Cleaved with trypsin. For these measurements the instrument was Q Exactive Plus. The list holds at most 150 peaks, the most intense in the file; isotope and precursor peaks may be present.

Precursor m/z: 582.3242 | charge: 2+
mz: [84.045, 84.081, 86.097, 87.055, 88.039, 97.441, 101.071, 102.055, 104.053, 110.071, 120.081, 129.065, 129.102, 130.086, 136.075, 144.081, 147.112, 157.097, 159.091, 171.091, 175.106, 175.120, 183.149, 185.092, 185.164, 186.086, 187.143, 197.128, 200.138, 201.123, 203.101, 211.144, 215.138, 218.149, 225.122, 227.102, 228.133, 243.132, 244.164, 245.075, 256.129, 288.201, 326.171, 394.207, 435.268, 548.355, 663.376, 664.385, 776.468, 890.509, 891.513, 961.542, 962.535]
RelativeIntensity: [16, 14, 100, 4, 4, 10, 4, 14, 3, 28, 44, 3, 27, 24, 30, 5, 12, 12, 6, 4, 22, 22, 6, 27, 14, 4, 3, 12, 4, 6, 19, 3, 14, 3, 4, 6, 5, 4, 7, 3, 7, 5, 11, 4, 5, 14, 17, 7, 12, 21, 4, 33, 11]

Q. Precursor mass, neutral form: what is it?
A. Mass (neutral) 1162.634 Da, computed as (m/z − 1.00728) × 2.

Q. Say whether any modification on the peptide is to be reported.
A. The answer is no.

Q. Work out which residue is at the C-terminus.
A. Arginine (R).

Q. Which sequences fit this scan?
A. TTANLDLFLR
Probability: 99%
Alternatives: n/a

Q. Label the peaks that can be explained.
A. [(86.10, "immonium L/I"), (87.06, "immonium N"), (88.04, "immonium D"), (120.08, "immonium F"), (175.11, "a2"), (175.12, "y1"), (185.09, "b2-H2O"), (186.09, "int AN"), (200.14, "int NL-CO"), (203.10, "b2"), (228.13, "int NL"), (256.13, "b3-H2O"), (288.20, "y2"), (435.27, "y3"), (548.36, "y4"), (663.38, "y5"), (664.39, "y5+i"), (776.47, "y6"), (890.51, "y7"), (891.51, "y7+i"), (961.54, "y8")]

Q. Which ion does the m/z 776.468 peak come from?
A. For m/z 776.468, the assignment is y6: the last 6 residues (LDLFLR), charge 1+.